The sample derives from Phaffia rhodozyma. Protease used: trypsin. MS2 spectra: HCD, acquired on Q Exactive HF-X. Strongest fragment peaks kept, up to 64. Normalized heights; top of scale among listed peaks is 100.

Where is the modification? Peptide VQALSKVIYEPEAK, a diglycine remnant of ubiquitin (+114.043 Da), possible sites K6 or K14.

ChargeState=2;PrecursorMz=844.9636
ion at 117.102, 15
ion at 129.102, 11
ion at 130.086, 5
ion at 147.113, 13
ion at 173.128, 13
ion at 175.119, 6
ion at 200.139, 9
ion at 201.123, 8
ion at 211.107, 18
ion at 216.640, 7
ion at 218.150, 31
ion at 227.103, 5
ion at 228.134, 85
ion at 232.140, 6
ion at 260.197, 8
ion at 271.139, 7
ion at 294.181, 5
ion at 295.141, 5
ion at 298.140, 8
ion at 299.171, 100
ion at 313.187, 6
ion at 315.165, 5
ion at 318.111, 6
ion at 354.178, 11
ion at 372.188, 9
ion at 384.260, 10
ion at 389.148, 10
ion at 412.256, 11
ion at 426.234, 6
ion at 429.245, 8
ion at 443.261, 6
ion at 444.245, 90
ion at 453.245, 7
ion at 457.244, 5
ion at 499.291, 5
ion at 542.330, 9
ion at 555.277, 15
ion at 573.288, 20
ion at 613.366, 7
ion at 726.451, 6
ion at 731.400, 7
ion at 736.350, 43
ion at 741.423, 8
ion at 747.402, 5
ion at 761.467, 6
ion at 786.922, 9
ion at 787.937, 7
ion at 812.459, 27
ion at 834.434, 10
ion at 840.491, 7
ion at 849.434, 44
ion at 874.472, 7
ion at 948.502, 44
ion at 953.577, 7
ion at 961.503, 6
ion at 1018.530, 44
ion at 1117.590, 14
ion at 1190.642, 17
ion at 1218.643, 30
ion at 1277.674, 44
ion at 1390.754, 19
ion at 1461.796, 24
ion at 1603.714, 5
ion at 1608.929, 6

Ion(s) y4 at 444.245, y7 at 849.434 and y8 at 948.502: match for K6, no match for K14. With the modification at K6, the peptide reads VQALSK[+114.0429]VIYEPEAK.

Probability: 99%
Ion assignments: 129.10 (y1-H2O), 130.09 (y1-NH3), 147.11 (y1), 200.14 (a2), 201.12 (y2-NH3), 211.11 (b2-NH3), 218.15 (y2), 227.10 (EP internal), 228.13 (b2), 298.14 (PEA internal), 299.17 (b3), 313.19 (QAL internal), 384.26 (a4), 412.26 (b4), 426.23 (y4-H2O), 429.25 (SK[+114.0429]V internal), 443.26 (LSK[+114.0429] internal), 444.25 (y4), 499.29 (b5), 542.33 (LSK[+114.0429]V internal), 555.28 (y5-H2O), 573.29 (y5), 731.40 (y12^2), 736.35 (y6), 741.42 (b6), 786.92 (y13-NH3^2), 840.49 (b7), 849.43 (y7), 948.50 (y8), 953.58 (b8), 1190.64 (y9), 1277.67 (y10), 1390.75 (y11), 1461.80 (y12)